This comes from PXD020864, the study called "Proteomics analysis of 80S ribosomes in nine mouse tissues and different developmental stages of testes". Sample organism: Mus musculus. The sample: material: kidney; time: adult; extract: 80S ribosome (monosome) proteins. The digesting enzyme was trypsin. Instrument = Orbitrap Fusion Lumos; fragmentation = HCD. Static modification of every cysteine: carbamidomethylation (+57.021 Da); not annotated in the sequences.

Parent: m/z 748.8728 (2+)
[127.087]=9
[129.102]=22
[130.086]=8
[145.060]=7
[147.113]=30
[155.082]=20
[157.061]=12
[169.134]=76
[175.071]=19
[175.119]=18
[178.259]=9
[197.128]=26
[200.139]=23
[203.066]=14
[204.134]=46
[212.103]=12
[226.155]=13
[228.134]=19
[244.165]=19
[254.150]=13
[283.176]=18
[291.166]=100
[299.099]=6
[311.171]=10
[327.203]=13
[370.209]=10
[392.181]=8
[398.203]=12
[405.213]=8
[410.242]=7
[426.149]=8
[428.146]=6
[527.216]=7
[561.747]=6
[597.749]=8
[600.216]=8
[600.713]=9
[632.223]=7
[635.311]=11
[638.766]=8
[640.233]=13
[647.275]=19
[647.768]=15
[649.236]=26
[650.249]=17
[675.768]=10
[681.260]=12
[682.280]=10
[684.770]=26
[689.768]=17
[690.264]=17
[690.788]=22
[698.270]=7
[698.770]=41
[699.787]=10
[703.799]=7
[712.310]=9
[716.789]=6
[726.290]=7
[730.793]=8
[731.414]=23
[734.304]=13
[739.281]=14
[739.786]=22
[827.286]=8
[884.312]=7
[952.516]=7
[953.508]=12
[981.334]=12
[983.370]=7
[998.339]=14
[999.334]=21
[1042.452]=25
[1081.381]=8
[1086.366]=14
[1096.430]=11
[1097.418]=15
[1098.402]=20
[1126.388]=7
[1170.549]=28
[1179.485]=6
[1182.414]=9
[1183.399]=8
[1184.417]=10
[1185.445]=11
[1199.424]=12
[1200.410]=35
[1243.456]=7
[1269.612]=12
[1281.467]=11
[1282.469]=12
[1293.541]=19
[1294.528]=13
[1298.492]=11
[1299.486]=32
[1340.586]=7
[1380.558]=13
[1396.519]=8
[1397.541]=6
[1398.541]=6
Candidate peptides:
#1 NLVKTNCDLYEK (probable)
Modifications: only the fixed ones
Molecular formula: C64H105N17O22S
Monoisotopic mass: 1495.7341 Da
Error: -2.0 ppm
Cleavages seen: 4 of 11
From protein: Albumin (Alb, P07724)
Protein positions: 410-421
Peak assignments: 129.102 y1-H2O | 130.086 y1-NH3 | 147.113 y1 | 200.139 a2 | 228.134 b2 | 327.203 b3 | 635.311 y10^2 | 1042.452 y8 | 1170.549 y9 | 1269.612 y10